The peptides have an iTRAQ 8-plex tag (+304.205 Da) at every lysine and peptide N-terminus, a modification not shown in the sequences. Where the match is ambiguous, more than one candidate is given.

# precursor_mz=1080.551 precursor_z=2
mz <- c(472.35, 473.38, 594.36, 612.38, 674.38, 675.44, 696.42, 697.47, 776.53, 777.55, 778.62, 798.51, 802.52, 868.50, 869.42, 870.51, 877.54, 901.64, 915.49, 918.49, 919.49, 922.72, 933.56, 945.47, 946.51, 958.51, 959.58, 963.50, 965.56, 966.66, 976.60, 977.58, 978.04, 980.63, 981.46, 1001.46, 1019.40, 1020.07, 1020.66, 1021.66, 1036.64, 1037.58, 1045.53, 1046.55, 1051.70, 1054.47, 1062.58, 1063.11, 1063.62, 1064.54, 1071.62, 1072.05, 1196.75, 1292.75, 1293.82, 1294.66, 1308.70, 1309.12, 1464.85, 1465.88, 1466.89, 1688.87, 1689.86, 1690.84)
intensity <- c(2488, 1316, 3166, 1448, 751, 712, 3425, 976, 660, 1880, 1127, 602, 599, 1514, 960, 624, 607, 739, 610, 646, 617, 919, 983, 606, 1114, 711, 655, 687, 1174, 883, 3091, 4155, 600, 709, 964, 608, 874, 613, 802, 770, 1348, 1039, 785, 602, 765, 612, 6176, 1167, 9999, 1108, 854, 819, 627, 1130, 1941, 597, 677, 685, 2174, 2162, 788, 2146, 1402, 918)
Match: FEDGDLTLYQSN[Deamidated]AILR
Chance of being right: 85%
Next best: something else (prob. 15%)
Calculated mass: 2159.1053 Da
Matched intensity: 29%
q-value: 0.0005
Residues whose order the peaks leave open: F1-D3, G4-D5, T7-L8, S11-N12, A13-R16
Assigned peaks:
696.42	b3
472.35	y4
1464.85	y13
1465.88	y13 13C
1688.87	b12
868.50	b5
1689.86	b12 13C
965.56	y8
1292.75	y11
697.47	b3 13C
981.46	b6
869.42	b5 13C
966.66	y8 13C
1071.62	precursor-18^2+
674.38	y6
963.50	b6-18
1054.47	a7
802.52	y7

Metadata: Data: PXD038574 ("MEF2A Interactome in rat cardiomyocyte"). Source species: Rattus norvegicus. Peptides were generated by digestion with trypsin. Fragmentation: CID; instrument: Orbitrap Fusion. Fragment tolerance: 0.5 m/z.